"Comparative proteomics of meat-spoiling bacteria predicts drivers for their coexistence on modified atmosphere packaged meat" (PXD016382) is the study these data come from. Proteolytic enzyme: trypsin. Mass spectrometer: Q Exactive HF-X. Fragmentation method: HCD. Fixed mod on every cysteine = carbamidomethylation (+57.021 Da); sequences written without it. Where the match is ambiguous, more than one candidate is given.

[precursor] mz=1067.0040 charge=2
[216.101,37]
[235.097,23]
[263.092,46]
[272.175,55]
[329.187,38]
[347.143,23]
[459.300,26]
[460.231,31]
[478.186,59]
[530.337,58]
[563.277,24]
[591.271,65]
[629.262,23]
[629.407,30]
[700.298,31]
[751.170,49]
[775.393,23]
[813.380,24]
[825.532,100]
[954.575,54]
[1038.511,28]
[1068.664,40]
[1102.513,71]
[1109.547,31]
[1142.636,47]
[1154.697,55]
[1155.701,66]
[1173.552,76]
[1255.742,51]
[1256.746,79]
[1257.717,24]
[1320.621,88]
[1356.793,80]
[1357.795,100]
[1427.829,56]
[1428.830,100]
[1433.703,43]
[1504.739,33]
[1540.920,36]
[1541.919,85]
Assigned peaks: b8 at 629.262, b9 at 700.298, b10 at 813.380, y9-CH4SO at 1038.511, y9 at 1102.513, y10-CH4SO at 1109.547, y10 at 1173.552, y11 at 1320.621, y12 at 1433.703, y13 at 1504.739
Possible identities: {"GAAGGDEAALFAGDLFNM[Oxidation]YAR": 0.90}
PTMs: oxidation on M18
Chemical formula: C93H137N25O31S
Monoisotopic mass: 2131.9633 Da
Cleavages seen: 5 of 20
Protein's organism: Brochothrix thermosphacta
Precursor neutral mass: 2131.993 Da
Order not fixed by the main ion series: G1-A8, G13-R21
Likely co-fragmented peptide: MMSQILATTSLEPVVAQAIK [z=2] - b2 at 263.092, y4 at 459.300, b4 at 478.186, y5 at 530.337, b5 at 591.271, y6 at 629.407, b7 at 775.393, y8 at 825.532, y9 at 954.575, y11 at 1154.697, y12 at 1255.742, y13 at 1356.793, y14 at 1427.829, y15 at 1540.920